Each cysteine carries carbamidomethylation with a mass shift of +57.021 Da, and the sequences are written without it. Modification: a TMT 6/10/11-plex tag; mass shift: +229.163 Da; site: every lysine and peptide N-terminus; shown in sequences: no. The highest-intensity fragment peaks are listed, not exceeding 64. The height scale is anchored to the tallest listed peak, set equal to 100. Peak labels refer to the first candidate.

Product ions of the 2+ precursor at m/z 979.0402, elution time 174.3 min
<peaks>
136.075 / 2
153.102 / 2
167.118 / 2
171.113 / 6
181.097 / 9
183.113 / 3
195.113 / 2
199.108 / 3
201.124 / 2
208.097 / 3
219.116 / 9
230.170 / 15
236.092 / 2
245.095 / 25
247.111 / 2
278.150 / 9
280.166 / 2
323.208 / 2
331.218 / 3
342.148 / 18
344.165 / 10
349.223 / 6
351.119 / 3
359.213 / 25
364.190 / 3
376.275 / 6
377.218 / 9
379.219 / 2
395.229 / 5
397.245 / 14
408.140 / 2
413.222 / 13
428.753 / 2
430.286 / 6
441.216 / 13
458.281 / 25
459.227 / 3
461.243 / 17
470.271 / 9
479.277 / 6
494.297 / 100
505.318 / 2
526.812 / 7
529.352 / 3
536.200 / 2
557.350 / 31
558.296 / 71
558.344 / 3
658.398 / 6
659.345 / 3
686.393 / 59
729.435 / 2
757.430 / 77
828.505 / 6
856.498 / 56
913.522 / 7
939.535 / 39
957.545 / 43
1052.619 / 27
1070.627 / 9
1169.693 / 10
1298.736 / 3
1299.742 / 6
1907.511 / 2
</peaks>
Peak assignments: int(PP-CO) at 167.118 | int(AV) at 171.113 | int(TP-H2O) at 181.097 | int(VT-H2O) at 183.113 | int(PP) at 195.113 | int(TP) at 199.108 | int(VT) at 201.124 | int(M[Oxidation]V-CO) at 219.116 | cleaved tag at 230.170 | int(PM[Oxidation]) at 245.095 | int(M[Oxidation]V) at 247.111 | a1 at 331.218 | int(PPM[Oxidation]) at 342.148 | int(PM[Oxidation]V) at 344.165 | b1 at 359.213 | y3 at 364.190 | y4-CH4SO at 397.245 | a2 at 430.286 | int(PPM[Oxidation]V) at 441.216 | b2 at 458.281 | y4 at 461.243 | y5-CH4SO at 494.297 | a3 at 529.352 | b3 at 557.350 | y5 at 558.296 | a4 at 658.398 | y6 at 659.345 | b4 at 686.393 | a5 at 729.435 | b5 at 757.430 | a6 at 828.505 | b6 at 856.498 | b7-H2O at 939.535 | b7 at 957.545 | b8-H2O at 1052.619 | b8 at 1070.627 | b9 at 1169.693 | b10 at 1298.736
Suggested sequence: EVVEAVTIVETPPM[Oxidation]VV, probability 0.95
Intensity explained: 86% | Backbone bonds with an ion: 13 of 15 | Species: Homo sapiens | Precursor neutral mass: 1956.066 Da

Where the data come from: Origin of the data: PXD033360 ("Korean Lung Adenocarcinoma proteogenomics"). Origin (species): Homo sapiens. The sample: material: lung tissue; clinical group: never-smoker lung adenocarcinoma without EGFR or ALK alteration; extract: tryptic peptides, high-pH reversed-phase fraction, global proteome; fraction: 23. Proteins were proteolysed with trypsin. How were the spectra acquired? On Q Exactive, using HCD.